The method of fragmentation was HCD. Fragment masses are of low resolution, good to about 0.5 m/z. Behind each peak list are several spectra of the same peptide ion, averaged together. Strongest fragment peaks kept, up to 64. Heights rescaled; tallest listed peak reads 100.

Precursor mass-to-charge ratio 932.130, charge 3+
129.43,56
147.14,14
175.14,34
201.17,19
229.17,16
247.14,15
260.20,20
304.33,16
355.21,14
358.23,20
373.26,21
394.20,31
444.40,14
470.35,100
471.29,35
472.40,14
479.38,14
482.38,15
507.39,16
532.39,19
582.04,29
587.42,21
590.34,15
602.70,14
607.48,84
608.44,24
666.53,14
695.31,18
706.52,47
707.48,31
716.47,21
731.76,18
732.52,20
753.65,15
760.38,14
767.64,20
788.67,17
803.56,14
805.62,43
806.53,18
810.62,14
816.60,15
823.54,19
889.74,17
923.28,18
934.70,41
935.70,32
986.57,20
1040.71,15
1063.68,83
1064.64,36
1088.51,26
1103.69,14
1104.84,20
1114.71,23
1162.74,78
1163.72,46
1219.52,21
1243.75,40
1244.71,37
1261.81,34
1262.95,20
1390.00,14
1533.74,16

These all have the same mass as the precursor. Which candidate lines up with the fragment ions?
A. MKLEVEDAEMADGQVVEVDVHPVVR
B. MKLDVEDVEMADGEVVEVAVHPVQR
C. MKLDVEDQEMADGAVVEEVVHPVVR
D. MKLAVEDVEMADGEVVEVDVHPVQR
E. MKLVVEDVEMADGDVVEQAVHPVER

It is C, MKLDVEDQEMADGAVVEEVVHPVVR. Matches (b and y ions) = 10 for A, 12 for B, 28 for C, 11 for D and 14 for E.

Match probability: 98%
Annotation:
175.14: y(1)+
260.20: b(2)+
304.33: y(5)++
355.21: b(3)-H2O+ or y(3)-H2O+
373.26: b(3)+ or y(3)+
470.35: y(4)+
471.29: y(4)+ 13C
532.39: y(9)++
582.04: y(10)++
587.42: b(5)+
590.34: y(5)-NH3+
607.48: y(5)+
608.44: y(5)+ 13C
706.52: y(6)+
716.47: b(6)+
731.76: b(13)++
767.64: b(14)++
788.67: y(15)++
805.62: y(7)+
806.53: y(7)+ 13C
934.70: y(8)+
986.57: b(18)-H2O++
1063.68: y(9)+
1064.64: y(9)+ 13C
1088.51: b(9)+
1104.84: y(20)++
1162.74: y(10)+
1163.72: y(10)+ 13C
1219.52: b(10)+
1243.75: y(11)-H2O+
1244.71: y(11)-H2O+ 13C
1261.81: y(11)+
1262.95: y(11)+ 13C
1390.00: y(13)+
1533.74: b(14)+